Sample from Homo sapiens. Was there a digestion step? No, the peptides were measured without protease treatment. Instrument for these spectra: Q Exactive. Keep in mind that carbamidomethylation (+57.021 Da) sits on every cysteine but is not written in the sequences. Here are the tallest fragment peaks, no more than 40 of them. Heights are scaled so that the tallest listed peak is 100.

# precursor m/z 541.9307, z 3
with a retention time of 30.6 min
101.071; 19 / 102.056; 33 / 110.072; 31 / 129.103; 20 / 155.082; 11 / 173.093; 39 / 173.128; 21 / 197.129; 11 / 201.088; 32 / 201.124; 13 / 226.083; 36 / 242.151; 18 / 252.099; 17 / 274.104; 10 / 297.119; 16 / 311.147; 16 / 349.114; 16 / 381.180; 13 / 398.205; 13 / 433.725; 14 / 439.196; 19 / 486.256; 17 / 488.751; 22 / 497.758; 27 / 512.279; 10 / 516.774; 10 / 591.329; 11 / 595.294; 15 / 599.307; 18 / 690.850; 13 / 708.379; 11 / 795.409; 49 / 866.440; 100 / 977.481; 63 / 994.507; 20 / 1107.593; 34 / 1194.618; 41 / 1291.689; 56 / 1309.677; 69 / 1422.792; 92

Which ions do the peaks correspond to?
y4 = 439.196, y5 +R = 595.294, y6 +L = 708.379, y7 +S = 795.409, y7++ = 398.205, y8 +A = 866.440, y8++ = 433.725, y9 +Q = 994.507, y9++ = 497.758, y10 +L = 1107.593, y11 +S = 1194.618, y13++ +AD = 690.850, y9-NH3 = 977.481, y9-H2O++ = 488.751, b2-H2O = 226.083, b3-H2O = 297.119, a1 = 102.056, int. SL-CO = 173.128, int. SL = 201.124, int. LQ = 242.151, int. ADS = 274.104, imm. Q = 101.071, imm. H = 110.072

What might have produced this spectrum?
ENADSLQASLRPHAD
How sure: very strong

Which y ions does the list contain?
y4, y5, y6, y7, y8, y9, y10, y11 and y13.